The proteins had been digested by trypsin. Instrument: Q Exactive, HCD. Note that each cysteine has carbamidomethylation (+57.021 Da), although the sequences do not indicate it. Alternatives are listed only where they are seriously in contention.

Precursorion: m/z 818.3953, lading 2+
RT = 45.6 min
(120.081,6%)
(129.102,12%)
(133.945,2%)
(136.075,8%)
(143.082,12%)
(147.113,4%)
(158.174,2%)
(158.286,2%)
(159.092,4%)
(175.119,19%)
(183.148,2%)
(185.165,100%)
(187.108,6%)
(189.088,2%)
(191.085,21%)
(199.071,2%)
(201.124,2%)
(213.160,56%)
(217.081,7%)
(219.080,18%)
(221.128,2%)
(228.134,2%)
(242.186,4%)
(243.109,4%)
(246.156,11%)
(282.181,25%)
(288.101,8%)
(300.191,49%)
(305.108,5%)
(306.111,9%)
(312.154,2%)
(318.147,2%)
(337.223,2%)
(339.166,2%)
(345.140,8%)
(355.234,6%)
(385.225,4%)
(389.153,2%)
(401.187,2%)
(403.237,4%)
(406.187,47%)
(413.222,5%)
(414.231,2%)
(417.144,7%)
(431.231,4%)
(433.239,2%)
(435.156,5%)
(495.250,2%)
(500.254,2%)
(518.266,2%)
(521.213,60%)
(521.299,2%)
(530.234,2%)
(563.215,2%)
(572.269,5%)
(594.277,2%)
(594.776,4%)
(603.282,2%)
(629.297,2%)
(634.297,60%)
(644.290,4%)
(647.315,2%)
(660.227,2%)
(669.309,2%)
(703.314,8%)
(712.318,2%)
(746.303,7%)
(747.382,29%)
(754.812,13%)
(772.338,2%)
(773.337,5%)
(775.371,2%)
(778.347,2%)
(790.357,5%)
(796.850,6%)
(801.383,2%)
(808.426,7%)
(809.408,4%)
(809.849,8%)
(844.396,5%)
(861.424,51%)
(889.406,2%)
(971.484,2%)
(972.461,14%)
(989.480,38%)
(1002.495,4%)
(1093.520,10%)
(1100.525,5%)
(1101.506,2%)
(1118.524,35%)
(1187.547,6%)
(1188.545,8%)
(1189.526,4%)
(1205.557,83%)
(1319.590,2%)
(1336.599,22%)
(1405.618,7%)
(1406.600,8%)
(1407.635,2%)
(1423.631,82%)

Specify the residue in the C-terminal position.
Residue: arginine (R).

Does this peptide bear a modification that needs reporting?
Modifications to report: none.

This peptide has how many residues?
Number of residues: 14.

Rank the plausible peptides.
LVSMSEQNLLDCAR (99%)

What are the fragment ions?
- 175.119: y1
- 185.165: a2
- 187.108: int(VS)
- 189.088: int(SE-28)
- 191.085: int(SM-28)
- 199.071: int(SE-18)
- 213.160: b2
- 217.081: int(SE)
- 219.080: int(SM)
- 228.134: int(NL)
- 243.109: int(QN)
- 246.156: y2
- 282.181: b3-18
- 288.101: int(SMS-18)
- 300.191: b3
- 306.111: int(SMS)
- 318.147: int(VSM)
- 345.140: int(SEQ)
- 403.237: a4
- 406.187: y3
- 413.222: b4-18
- 431.231: b4
- 435.156: int(SMSE)
- 495.250: y8(2+)
- 500.254: b5-18
- 518.266: b5
- 521.213: y4
- 594.277: y10-18(2+)
- 603.282: y10(2+)
- 629.297: b6-18
- 634.297: y5
- 703.314: y12-18(2+)
- 712.318: y12(2+)
- 747.382: y6
- 775.371: b7
- 844.396: y7-17
- 861.424: y7
- 889.406: b8
- 972.461: y8-17
- 989.480: y8
- 1002.495: b9
- 1101.506: y9-17
- 1118.524: y9
- 1187.547: y10-18
- 1205.557: y10
- 1336.599: y11
- 1405.618: y12-18
- 1406.600: y12-17
- 1423.631: y12

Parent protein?
Uncharacterized protein (PSYICH_LOCUS13381, A0A9P0GET6), residues 157 to 170.

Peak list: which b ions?
b2, b3, b4, b5, b7, b8 and b9.

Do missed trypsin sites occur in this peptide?
The peptide contains none.

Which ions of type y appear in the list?
y1, y2, y3, y4, y5, y6, y7, y8, y9, y10, y11 and y12.